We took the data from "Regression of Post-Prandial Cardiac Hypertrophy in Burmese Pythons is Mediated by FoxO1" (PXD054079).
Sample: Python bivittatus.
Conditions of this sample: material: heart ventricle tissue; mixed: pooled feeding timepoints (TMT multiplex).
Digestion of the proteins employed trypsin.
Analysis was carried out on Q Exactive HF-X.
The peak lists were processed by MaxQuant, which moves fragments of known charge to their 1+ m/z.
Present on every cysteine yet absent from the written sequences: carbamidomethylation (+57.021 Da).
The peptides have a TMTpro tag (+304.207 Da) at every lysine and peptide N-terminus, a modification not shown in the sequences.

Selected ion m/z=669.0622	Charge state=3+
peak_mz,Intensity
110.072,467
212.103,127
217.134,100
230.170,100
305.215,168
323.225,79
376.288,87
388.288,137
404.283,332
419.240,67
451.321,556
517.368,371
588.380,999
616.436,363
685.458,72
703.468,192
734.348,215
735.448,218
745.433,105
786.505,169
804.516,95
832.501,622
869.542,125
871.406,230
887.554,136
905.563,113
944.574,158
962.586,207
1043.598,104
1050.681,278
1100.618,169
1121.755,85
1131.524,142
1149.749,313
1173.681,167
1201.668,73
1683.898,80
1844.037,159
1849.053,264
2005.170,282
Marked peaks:
ion	m/z
y1 +K	451.321
y2 +H	588.380
y3 +F	735.448
y4 +P	832.501
y6 +PN	1043.598
y7 +G	1100.618
y8 +T	1201.668
b1 +V	404.283
b2 +I	517.368
b3 +V	616.436
b4 +S	703.468
b5 +T	804.516
b6 +T	905.563
b7 +G	962.586
b9 +PN	1173.681
b4-18	685.458
b5-18	786.505
b6-18	887.554
b7-18	944.574
a1	376.288
precursor	2005.170
int(PN)	212.103
Imm-H	110.072
whole tag	305.215
Plausible peptides: {"VIVSTTGPNPFHK": "99%"}
PTMs: only the fixed ones
Calculated monoisotopic mass: 2004.1653 Da
Precursor error: -0.3 ppm
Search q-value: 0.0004
Organism: Python bivittatus
Residues the ladder does not order: P8-N9